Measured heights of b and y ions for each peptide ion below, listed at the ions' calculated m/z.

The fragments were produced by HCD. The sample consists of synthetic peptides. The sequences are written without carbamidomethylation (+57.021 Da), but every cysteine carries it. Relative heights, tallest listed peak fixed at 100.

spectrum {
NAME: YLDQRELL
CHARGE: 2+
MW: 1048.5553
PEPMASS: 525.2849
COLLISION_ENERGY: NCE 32
132.102:7 "y1"
245.186:2 "y2"
277.155:9 "b2"
392.182:2 "b3"
403.196:3 "b6(2+)"
530.330:4 "y4"
658.388:49 "y5"
676.341:2 "b5"
773.415:100 "y6"
805.384:13 "b6"
886.499:28 "y7"
918.468:7 "b7"
}

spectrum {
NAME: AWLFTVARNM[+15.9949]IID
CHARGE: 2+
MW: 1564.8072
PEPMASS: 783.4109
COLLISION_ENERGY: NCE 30
134.045:5 "y1"
247.129:16 "y2"
258.124:100 "b2"
371.208:46 "b3"
518.276:5 "b4"
530.290:9 "b9(2+)"
603.808:20 "b10(2+)"
848.429:18 "y7"
945.531:8 "b8"
947.498:17 "y8"
1048.546:27 "y9"
1059.573:10 "b9"
1195.614:31 "y10"
1206.609:15 "b10"
1308.698:11 "y11"
1319.693:12 "b11"
}

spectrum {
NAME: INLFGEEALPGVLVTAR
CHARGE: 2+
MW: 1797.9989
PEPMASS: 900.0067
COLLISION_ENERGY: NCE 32
175.119:5 "y1"
228.134:62 "b2"
246.156:2 "y2"
341.218:29 "b3"
347.204:7 "y3"
446.272:4 "y4"
488.287:2 "b4"
559.356:9 "y5"
674.351:2 "b6"
715.446:3 "y7"
803.393:2 "b7"
812.499:100 "y8"
874.430:5 "b8"
925.583:21 "y9"
987.515:2 "b9"
996.620:22 "y10"
1125.663:17 "y11"
1254.705:7 "y12"
1311.727:31 "y13"
1458.795:14 "y14"
1571.879:2 "y15"
}

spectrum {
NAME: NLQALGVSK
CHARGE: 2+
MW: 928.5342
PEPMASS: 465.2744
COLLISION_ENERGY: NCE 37
147.113:23 "y1"
228.134:27 "b2"
234.145:100 "y2"
252.163:2 "y5(2+)"
333.213:16 "y3"
356.193:21 "b3"
390.235:67 "y4"
408.253:1 "y8(2+)"
427.230:2 "b4"
503.319:41 "y5"
574.356:56 "y6"
702.414:26 "y7"
}

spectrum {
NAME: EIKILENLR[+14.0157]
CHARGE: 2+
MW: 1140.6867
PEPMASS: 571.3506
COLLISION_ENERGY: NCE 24
189.135:5 "y1"
243.134:7 "b2"
302.219:2 "y2"
371.229:12 "b3"
416.262:13 "y3"
450.287:100 "y7(2+)"
484.313:26 "b4"
506.829:58 "y8(2+)"
545.304:31 "y4"
597.397:7 "b5"
658.388:83 "y5"
726.440:3 "b6"
771.472:58 "y6"
899.567:16 "y7"
}

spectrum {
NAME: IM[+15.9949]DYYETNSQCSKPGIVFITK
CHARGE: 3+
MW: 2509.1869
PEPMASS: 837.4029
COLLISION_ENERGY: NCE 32
147.113:25 "y1"
248.160:67 "y2"
261.127:47 "b2"
361.245:22 "y3"
376.154:70 "b3"
508.313:36 "y4"
539.217:17 "b4"
607.381:21 "y5"
625.352:4 "y11(2+)"
689.382:3 "y12(2+)"
732.898:14 "y13(2+)"
777.487:6 "y7"
789.919:19 "y14(2+)"
840.443:40 "y15(2+)"
874.540:100 "y8"
904.964:40 "y16(2+)"
986.496:40 "y17(2+)"
1002.635:7 "y9"
1068.027:15 "y18(2+)"
1089.667:16 "y10"
1125.541:32 "y19(2+)"
1199.059:6 "y20(2+)"
1249.697:27 "y11"
1377.756:6 "y12"
1578.831:7 "y14"
1679.879:8 "y15"
1808.921:5 "y16"
}

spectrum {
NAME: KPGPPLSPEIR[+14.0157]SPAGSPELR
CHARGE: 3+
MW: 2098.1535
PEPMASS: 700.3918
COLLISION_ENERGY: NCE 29
209.126:3 "y3(2+)"
226.155:31 "b2"
283.176:4 "b3"
288.203:50 "y2"
413.725:3 "y8(2+)"
593.851:3 "b11(2+)"
598.841:100 "y11(2+)"
637.367:3 "b12(2+)"
658.352:18 "y6"
711.889:11 "y13(2+)"
755.405:15 "y14(2+)"
793.438:4 "b16(2+)"
811.947:4 "y15(2+)"
826.442:12 "y8"
860.473:41 "y16(2+)"
903.493:32 "b9"
906.486:63 "b18(2+)"
908.999:28 "y17(2+)"
913.474:3 "y9"
937.510:86 "y18(2+)"
963.028:10 "b19(2+)"
986.037:48 "y19(2+)"
}

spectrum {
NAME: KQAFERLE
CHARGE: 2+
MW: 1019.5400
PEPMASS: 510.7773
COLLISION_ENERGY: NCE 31
148.060:2 "y1"
257.161:6 "b2"
261.145:2 "y2"
328.198:3 "b3"
347.182:2 "y5(2+)"
380.709:3 "b6(2+)"
417.246:8 "y3"
437.251:1 "b7(2+)"
475.266:2 "b4"
546.288:9 "y4"
693.357:23 "y5"
764.394:100 "y6"
892.452:68 "y7"
}